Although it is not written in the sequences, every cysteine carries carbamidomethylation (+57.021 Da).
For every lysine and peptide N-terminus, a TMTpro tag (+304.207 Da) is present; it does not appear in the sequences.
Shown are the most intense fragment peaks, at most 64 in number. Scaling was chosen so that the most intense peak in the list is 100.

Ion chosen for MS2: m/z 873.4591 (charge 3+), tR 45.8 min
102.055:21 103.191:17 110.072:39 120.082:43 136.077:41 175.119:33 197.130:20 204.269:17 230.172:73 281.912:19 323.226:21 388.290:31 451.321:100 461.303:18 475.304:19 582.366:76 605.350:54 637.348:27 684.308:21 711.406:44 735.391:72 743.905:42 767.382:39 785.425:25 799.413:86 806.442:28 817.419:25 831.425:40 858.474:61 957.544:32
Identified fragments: 451.321: y1, 582.366: y2, 711.406: y3, 858.474: y4, 957.544: y5, 637.348: b5^2+, 767.382: b7^2+, 831.425: b8^2+, 102.055: immonium E, 120.082: immonium F
Peptide matches:
1) KMEM[Oxidation]EMEQVFEMK, probability 65%
2) KM[Oxidation]EMEMEQVFEMK, probability 30%
The fragments leave the site open.
Protein match: Septin-7 (Septin7, O55131)
Position in protein: 351-363
Taxon: Mus musculus

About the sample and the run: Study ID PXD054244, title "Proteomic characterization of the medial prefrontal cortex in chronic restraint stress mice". Sample source (organism): Mus musculus. Recorded for this sample: material: medial prefrontal cortex. The protease here was trypsin. Run on Orbitrap Fusion Lumos.